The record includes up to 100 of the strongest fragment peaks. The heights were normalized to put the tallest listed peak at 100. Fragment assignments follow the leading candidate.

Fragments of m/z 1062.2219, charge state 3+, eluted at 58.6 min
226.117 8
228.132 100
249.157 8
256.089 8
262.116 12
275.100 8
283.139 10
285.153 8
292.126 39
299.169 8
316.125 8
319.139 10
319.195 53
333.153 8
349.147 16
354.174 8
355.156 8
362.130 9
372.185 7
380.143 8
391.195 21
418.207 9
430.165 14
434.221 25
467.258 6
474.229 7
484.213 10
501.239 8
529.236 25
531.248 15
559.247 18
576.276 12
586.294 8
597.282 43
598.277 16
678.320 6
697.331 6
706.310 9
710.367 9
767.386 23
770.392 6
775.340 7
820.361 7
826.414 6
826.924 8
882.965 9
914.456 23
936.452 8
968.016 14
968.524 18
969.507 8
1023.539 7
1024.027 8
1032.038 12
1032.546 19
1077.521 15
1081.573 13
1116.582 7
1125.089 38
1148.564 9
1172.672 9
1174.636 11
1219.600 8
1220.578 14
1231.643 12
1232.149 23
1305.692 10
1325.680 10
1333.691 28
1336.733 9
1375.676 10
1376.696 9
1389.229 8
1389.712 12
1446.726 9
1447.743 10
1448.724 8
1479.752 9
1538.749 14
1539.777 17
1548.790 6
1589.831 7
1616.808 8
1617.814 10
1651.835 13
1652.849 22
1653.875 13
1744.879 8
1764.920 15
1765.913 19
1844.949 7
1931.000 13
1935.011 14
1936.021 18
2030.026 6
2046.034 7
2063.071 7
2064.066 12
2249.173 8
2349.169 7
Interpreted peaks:
* 228.132 = b2
* 319.195 = y3
* 597.282 = y5
* 292.126 = internal YQ
* 1125.089 = y20++
* 1333.691 = y24++
* 434.221 = y4
* 1232.149 = y22++ iso1
* 767.386 = y7
* 914.456 = y8
* 1652.849 = y14 iso1
* 391.195 = b3
* 1032.546 = y18++ iso1
* 1765.913 = y15 iso1
* 968.524 = y17++ iso1
* 1936.021 = y17 iso1
* 559.247 = b5-NH3
* 349.147 = internal YQG
* 1764.920 = y15
* 1077.521 = y9
* 1538.749 = y13
* 968.016 = y17++
* 1935.011 = y17
* 1651.835 = y14
* 1081.573 = y19++
* 1231.643 = y22++
* 262.116 = internal FN
* 576.276 = b5
* 1032.038 = y18++
* 2064.066 = y18 iso1
* 1174.636 = y21++
* 1375.676 = y12
* 319.139 = internal GFN
* 882.965 = y15++
* 418.207 = internal GFNV
* 706.310 = b6-NH3
* 362.130 = internal YDT-H2O
* 710.367 = y6
* 1148.564 = y10
* 936.452 = b8
* 2249.173 = y20
* 1389.229 = y25-NH3++
* 1219.600 = y11
* 299.169 = internal QGI
* 380.143 = internal YDT
* 501.239 = b4-H2O
* 333.153 = internal QGF
* 285.153 = internal VQG
* 2063.071 = y18
* 1023.539 = y18-NH3++
* 372.185 = internal SVQG
* 1116.582 = y20-NH3++
* 2046.034 = y18-NH3
* 820.361 = b7-NH3
* 826.414 = y14++
Rank 1: (cam)-GLYQGFNVSVQGIIIYRAAYFGIYDTAK, tentative
Observed mass: 3183.644 Da

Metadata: Experimental condition: genotype: wild type. The proteins had been digested by trypsin. Fragmentation was done with HCD.